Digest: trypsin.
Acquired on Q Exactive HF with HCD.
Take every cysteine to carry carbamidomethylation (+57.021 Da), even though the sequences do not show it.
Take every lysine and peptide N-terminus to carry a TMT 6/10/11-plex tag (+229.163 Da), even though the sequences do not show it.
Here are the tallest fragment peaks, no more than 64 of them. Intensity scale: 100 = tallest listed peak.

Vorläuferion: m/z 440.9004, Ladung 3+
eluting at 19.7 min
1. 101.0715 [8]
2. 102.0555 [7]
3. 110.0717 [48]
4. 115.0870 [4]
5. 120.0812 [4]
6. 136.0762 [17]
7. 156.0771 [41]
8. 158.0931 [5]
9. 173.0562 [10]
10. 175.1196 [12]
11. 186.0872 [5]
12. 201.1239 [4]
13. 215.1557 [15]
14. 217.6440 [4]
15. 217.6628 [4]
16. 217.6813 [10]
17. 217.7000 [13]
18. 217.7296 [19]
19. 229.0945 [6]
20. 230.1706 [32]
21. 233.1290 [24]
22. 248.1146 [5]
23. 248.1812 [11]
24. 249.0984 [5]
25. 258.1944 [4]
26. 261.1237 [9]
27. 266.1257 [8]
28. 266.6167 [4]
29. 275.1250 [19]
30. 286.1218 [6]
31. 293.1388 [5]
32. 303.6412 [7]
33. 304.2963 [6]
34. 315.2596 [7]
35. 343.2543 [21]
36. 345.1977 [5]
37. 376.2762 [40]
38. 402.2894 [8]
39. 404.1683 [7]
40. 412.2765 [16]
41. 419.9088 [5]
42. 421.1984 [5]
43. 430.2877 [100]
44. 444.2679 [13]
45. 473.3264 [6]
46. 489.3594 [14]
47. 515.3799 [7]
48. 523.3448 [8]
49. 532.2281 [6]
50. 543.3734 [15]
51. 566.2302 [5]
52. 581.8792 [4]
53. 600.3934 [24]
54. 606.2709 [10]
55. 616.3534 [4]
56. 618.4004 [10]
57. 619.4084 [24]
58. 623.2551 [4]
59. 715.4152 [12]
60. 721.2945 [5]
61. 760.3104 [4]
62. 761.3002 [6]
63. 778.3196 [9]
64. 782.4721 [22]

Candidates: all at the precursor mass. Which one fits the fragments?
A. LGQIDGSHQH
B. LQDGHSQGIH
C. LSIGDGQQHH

C, which is LSIGDGQQHH. Matched b and y ion counts: 3 for A, 2 for B and 13 for C.

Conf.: high
Peak annotations: 430.2877 is b2, 110.0717 is imm. H, 156.0771 is y1, 230.1706 is tag ion, 600.3934 is b4, 343.2543 is b1, 275.1250 is y4^2, 412.2765 is b2-18, 543.3734 is b3, 715.4152 is b5, 173.0562 is GD internal, 606.2709 is y5, 778.3196 is y7, 402.2894 is a2, 101.0715 is imm. Q, 266.1257 is QH internal, 303.6412 is y5^2, 515.3799 is a3, 404.1683 is y3-17, 315.2596 is a1, 532.2281 is y4-17, 761.3002 is y7-17, 421.1984 is y3, 293.1388 is y2, 158.0931 is GQ-28 internal, 186.0872 is GQ internal, 721.2945 is y6, 266.6167 is y4-17^2, 201.1239 is SI internal, 760.3104 is y7-18